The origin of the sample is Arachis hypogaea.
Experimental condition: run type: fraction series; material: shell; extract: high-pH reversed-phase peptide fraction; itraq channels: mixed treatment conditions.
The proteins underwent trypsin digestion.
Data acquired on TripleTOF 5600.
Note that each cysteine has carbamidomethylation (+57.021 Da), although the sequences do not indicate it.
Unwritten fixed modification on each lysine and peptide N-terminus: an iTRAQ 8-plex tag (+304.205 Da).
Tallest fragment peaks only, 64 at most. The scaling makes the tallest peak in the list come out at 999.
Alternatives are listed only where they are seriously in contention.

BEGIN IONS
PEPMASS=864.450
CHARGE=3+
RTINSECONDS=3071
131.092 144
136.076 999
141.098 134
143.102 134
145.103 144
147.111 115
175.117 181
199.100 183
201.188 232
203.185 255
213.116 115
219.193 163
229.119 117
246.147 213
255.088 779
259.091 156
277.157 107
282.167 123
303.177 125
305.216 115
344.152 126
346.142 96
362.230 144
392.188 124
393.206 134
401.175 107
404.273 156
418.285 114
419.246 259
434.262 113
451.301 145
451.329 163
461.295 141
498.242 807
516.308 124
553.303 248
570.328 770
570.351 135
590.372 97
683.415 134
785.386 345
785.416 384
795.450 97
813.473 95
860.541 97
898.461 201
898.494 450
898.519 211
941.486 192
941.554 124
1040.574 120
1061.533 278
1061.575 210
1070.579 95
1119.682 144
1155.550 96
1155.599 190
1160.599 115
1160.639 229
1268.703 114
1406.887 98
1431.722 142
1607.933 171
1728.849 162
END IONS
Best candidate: GGPPGDLYVYLDVEEIPGIQR
Posterior probability: 99%
Next best: none close
Share of listed intensity explained: 37%
Bond coverage: 13 of 20
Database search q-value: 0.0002
Protein match: Chaperone protein DnaJ (Ahy_A07g037400, A0A445CIN8)
Position in protein: 319-339
Protein's organism: Arachis hypogaea
Neutral mass: 2590.328 Da
Assignments: Imm-Y 136.08; y5+ 570.33; b7+ 898.49; b6+ 785.42; y5-NH3+ 553.30; b9+ 1160.64; b8+ 1061.58; y10+ 1155.60; y1+ 175.12; b1+ 362.23; y12+ 1431.72; y6+ 683.42; y2+ 303.18; b3+ 516.31; y9+ 1040.57; y11+ 1268.70; y5-NH3++ 277.16; y7-NH3+ 795.45